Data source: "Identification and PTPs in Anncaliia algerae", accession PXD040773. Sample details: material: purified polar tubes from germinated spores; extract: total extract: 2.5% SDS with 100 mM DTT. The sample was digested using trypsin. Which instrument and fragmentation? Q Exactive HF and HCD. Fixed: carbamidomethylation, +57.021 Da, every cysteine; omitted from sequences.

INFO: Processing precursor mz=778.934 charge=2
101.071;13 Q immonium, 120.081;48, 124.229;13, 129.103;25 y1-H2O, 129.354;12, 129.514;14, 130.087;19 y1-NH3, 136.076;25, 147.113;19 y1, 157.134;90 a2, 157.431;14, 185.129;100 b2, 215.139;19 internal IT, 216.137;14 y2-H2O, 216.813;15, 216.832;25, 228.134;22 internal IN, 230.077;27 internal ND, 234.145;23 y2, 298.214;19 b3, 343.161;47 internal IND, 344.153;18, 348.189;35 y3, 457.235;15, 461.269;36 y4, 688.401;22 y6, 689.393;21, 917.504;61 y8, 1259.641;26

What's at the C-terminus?
Lysine (K)

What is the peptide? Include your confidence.
AIINDITQNILNSK
Confidence: 99%

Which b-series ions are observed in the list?
b2 and b3.

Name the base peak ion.
The peak at m/z 185.129 is the ion b2, which here means the first 2 residues (AI), charge 1+.

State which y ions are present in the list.
y1, y2, y3, y4, y6 and y8.